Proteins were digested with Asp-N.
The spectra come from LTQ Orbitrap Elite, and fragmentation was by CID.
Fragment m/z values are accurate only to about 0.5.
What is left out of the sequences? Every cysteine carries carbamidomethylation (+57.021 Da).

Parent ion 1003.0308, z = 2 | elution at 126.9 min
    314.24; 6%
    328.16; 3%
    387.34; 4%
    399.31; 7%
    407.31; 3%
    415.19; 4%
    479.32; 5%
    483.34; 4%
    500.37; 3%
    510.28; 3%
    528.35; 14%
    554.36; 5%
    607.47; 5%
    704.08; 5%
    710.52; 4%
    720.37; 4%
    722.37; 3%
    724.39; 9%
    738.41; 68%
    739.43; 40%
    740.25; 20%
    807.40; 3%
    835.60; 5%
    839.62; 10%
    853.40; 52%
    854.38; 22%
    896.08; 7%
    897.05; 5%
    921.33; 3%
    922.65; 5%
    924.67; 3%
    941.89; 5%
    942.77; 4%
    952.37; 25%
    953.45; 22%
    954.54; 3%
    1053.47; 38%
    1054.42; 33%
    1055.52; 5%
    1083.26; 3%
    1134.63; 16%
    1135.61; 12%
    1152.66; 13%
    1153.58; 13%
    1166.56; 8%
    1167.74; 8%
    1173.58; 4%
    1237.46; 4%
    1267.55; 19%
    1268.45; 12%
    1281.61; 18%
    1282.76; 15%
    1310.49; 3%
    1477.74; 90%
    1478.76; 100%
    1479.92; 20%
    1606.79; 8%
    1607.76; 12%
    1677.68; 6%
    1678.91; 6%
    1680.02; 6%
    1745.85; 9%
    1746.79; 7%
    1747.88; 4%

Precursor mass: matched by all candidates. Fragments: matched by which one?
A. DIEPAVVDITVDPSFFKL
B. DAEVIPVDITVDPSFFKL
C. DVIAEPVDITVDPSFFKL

Choice C (DVIAEPVDITVDPSFFKL). Series b and y, matched ions: 15 for A, 17 for B and 20 for C.

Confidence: almost certain
Fragment annotation:
b3 328.16
b4 399.31
y3 407.31
a5 500.37
b5-H2O 510.28
b5 528.35
y4 554.36
y6-H2O 720.37
b7 724.39
y6 738.41
y6 13C 739.43
y15++ 839.62
y7 853.40
y7 13C 854.38
y16++ 896.08
b9 or y8 952.37
y9 1053.47
b11-H2O 1134.63
b11-H2O 13C 1135.61
b11 1152.66
y10 1166.56
b12 1267.55
b12 13C 1268.45
y11 1281.61
y11 13C 1282.76
y13 1477.74
y13 13C 1478.76
y14 1606.79
y15 1677.68
b16 1745.85
b16 13C 1746.79